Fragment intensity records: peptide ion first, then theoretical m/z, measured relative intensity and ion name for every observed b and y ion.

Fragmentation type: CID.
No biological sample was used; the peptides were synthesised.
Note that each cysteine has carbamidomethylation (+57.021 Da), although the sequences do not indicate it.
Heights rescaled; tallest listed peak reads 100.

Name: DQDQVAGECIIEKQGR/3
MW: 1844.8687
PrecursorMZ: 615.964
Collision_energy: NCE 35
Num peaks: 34
175.119 1 y1
232.140 1 y2
244.093 10 b2
244.651 1 y4^2+
309.172 1 y5^2+
359.120 4 b3
360.199 1 y3
365.714 1 y6^2+
422.256 1 y7^2+
487.178 4 b4
488.294 2 y4
502.271 4 y8^2+
566.793 3 y9^2+
586.247 13 b5
595.303 34 y10^2+
617.337 1 y5
630.822 77 y11^2+
657.284 4 b6
680.356 30 y12^2+
714.305 1 b7
730.421 1 y6
744.385 20 y13^2+
801.899 100 y14^2+
807.875 1 b14^2+
836.386 1 b15^2+
843.348 1 b8
843.505 1 y7
1003.379 1 b9
1003.535 1 y8
1116.463 1 b10
1189.599 1 y10
1229.547 1 b11
1358.589 1 b12
1359.705 1 y12

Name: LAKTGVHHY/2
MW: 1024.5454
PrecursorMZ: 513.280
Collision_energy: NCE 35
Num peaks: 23
182.081 9 y1
185.128 7 b2
207.639 5 b4^2+
278.137 2 y4^2+
285.684 5 b6^2+
306.648 2 y5^2+
313.223 7 b3
319.140 25 y2
357.172 17 y6^2+
414.271 23 b4
421.219 100 y7^2+
422.743 55 b8^2+
456.199 43 y3
456.738 43 y8^2+
471.293 8 b5
555.267 2 y4
570.361 11 b6
612.289 33 y5
707.420 34 b7
713.337 71 y6
841.432 22 y7
844.479 5 b8
912.469 2 y8

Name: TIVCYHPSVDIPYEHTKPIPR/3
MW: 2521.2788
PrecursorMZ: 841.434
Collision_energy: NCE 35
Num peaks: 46
272.172 1 y2
314.207 1 b3
385.256 1 y3
424.759 5 y7^2+
436.210 1 b7^2+
474.238 1 b4
482.309 19 y4
489.280 1 y8^2+
529.260 1 b9^2+
570.812 1 y9^2+
586.774 1 b10^2+
610.404 14 y5
619.338 30 y10^2+
637.301 3 b5
643.316 2 b11^2+
675.880 100 y11^2+
691.842 2 b12^2+
711.451 11 y6
733.394 4 y12^2+
773.374 3 b13^2+
774.360 28 b6
782.928 3 y13^2+
826.444 9 y14^2+
848.510 8 y7
871.413 2 b7
906.425 5 b15^2+
943.500 29 y16^2+
956.949 6 b16^2+
958.445 7 b8
977.553 5 y8
1057.514 1 b9
1069.522 1 b18^2+
1140.616 5 y9
1172.541 37 b10
1174.591 9 b20^2+
1211.123 1 y20^2+
1237.669 16 y10
1285.625 16 b11
1350.753 5 y11
1465.780 1 y12
1545.741 2 b13
1564.848 1 y13
1651.880 1 y14
1674.783 3 b14
1748.933 1 y15
1912.890 1 b16

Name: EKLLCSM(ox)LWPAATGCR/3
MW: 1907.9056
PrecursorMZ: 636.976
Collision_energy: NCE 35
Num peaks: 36
186.118 1 b3^2+
247.113 1 y4^2+
258.145 2 b2
318.150 1 y6^2+
335.150 1 y2
366.191 1 b6^2+
366.677 46 y7^2+
371.229 2 b3
392.171 8 y3
459.716 6 y8^2+
484.313 3 b4
493.219 9 y4
496.251 3 b8^2+
516.258 2 y9^2+
564.256 16 y5
589.291 51 b9^2+
589.776 34 y10^2+
633.292 1 y11^2+
644.344 1 b5
673.336 6 b11^2+
708.854 5 b12^2+
713.307 4 y12^2+
731.376 2 b6
732.346 100 y7
759.378 10 b13^2+
769.849 2 y13^2+
787.889 2 b14^2+
826.391 4 y14^2+
878.411 2 b7
890.439 2 y15^2+
918.425 3 y8
991.495 4 b8
1031.509 1 y9
1177.574 16 b9
1178.545 8 y10
1416.701 1 b12

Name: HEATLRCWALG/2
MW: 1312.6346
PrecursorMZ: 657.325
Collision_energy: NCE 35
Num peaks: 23
189.123 1 y2
260.160 2 y3
267.109 11 b2
338.146 2 b3
434.708 7 b7^2+
438.231 1 y7^2+
439.194 2 b4
446.240 1 y4
524.274 3 y9^2+
527.748 10 b8^2+
552.278 3 b5
563.267 55 b9^2+
606.270 21 y5
619.809 100 b10^2+
708.379 3 b6
762.372 4 y6
868.409 13 b7
875.456 2 y7
976.503 6 y8
1047.540 39 y9
1054.489 2 b8
1125.526 4 b9
1176.583 6 y10

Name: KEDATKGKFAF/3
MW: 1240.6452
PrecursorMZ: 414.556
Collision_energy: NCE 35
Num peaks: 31
166.086 27 y1
187.090 1 b3^2+
237.123 5 y2
256.647 1 y4^2+
258.145 1 b2
273.132 1 b5^2+
285.158 1 y5^2+
337.179 1 b6^2+
349.205 16 y6^2+
365.690 4 b7^2+
373.172 18 b3
384.192 2 y3
399.729 14 y7^2+
429.738 2 b8^2+
435.248 100 y8^2+
444.209 2 b4
492.761 24 y9^2+
503.272 1 b9^2+
512.287 3 y4
538.790 18 b10^2+
545.257 6 b5
557.282 61 y10^2+
569.308 56 y5
673.352 1 b6
697.403 7 y6
730.373 1 b7
798.451 1 y7
858.468 1 b8
869.488 1 y8
984.515 1 y9
1005.536 1 b9

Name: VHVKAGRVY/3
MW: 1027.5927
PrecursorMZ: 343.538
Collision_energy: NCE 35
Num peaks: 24
119.071 1 b2^2+
182.081 3 y1
219.129 1 y3^2+
232.653 2 b4^2+
237.135 37 b2
247.640 1 y4^2+
268.171 3 b5^2+
281.150 1 y2
283.158 12 y5^2+
296.682 1 b6^2+
336.203 7 b3
347.206 2 y6^2+
374.732 3 b7^2+
396.740 76 y7^2+
424.267 3 b8^2+
437.251 1 y3
464.298 4 b4
465.269 100 y8^2+
494.272 11 y4
535.335 1 b5
565.309 22 y5
592.357 1 b6
693.404 5 y6
792.473 1 y7

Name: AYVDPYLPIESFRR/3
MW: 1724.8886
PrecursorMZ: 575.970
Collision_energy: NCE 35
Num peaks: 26
166.114 1 y2^2+
175.119 1 y1
235.108 18 b2
283.164 1 y4^2+
331.220 1 y2
334.176 7 b3
404.227 1 y6^2+
449.203 9 b4
452.754 1 y7^2+
478.288 1 y3
509.296 1 y8^2+
546.256 1 b5
565.320 1 y4
590.827 2 y9^2+
639.354 41 y10^2+
694.363 1 y5
696.867 100 y11^2+
709.319 1 b6
746.401 89 y12^2+
776.396 1 b13^2+
807.447 1 y6
822.403 1 b7
827.933 2 y13^2+
904.500 1 y7
919.456 1 b8
1032.540 1 b9

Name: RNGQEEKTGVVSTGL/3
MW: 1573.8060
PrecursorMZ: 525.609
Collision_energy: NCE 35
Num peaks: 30
189.123 9 y2
271.151 1 b2
290.171 9 y3
293.141 1 b5^2+
328.173 1 b3
377.203 26 y4
421.709 4 b7^2+
431.256 3 y9^2+
456.231 2 b4
472.233 11 b8^2+
476.271 85 y5
495.777 7 y10^2+
500.744 20 b9^2+
550.278 39 b10^2+
560.298 2 y11^2+
575.340 1 y6
585.274 2 b5
599.812 100 b11^2+
624.328 2 y12^2+
632.361 3 y7
643.328 43 b12^2+
693.852 54 b13^2+
709.860 1 y14^2+
714.317 6 b6
722.363 93 b14^2+
733.409 5 y8
842.411 1 b7
861.504 2 y9
990.547 1 y10
1198.617 1 b11

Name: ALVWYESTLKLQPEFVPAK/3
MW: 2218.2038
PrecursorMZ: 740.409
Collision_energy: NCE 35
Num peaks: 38
284.197 5 b3
315.203 6 y3
394.221 26 y7^2+
414.271 2 y4
458.250 3 y8^2+
470.276 8 b4
514.792 3 y9^2+
561.340 4 y5
578.840 11 y10^2+
596.324 21 b10^2+
633.340 7 b5
635.382 9 y11^2+
652.866 16 b11^2+
685.906 7 y12^2+
690.382 2 y6
716.895 72 b12^2+
729.422 13 y13^2+
762.382 7 b6
765.422 1 b13^2+
787.435 100 y7
793.943 24 y14^2+
829.943 1 b14^2+
849.414 2 b7
875.475 47 y15^2+
915.493 7 y8
950.462 3 b8
953.011 8 b16^2+
968.514 79 y16^2+
1001.538 1 b17^2+
1028.578 12 y9
1063.546 13 b9
1074.591 1 y18^2+
1156.672 1 y10
1191.641 9 b10
1269.757 1 y11
1304.725 6 b11
1432.783 8 b12
1658.879 1 b14